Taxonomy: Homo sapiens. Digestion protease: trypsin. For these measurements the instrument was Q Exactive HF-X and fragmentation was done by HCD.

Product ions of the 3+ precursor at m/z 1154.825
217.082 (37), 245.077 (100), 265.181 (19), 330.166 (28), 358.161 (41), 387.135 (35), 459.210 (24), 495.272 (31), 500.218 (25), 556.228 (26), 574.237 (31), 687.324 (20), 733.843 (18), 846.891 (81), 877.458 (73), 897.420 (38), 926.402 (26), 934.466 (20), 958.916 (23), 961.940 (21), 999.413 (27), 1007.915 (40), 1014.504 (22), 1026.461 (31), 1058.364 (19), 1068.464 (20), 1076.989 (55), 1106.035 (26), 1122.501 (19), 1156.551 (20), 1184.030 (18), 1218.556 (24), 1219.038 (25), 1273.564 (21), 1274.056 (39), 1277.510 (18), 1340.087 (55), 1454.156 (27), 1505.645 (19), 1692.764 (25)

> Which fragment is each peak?
y2 = 265.18, y4 = 495.27, y8 = 877.46, y13^2 = 733.84, y15 = 1692.76, y15^2 = 846.89, y16^2 = 897.42, y17^2 = 961.94, y18^2 = 1026.46, y19^2 = 1076.99, b2 = 245.08, b3 = 358.16, b4 = 459.21, b5 = 574.24, b6 = 687.32, y19-NH3^2 = 1068.46, b5-H2O = 556.23, a2 = 217.08, a3 = 330.17

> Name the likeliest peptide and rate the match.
{"DELTDLDQS(+79.97)NVTEETPEGEEHHPVADTENK(+4.03)": "98%"}

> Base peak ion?
m/z 245.077 = b2; the first 2 residues (DE), charge 1+.

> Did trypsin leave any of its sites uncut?
No site was missed.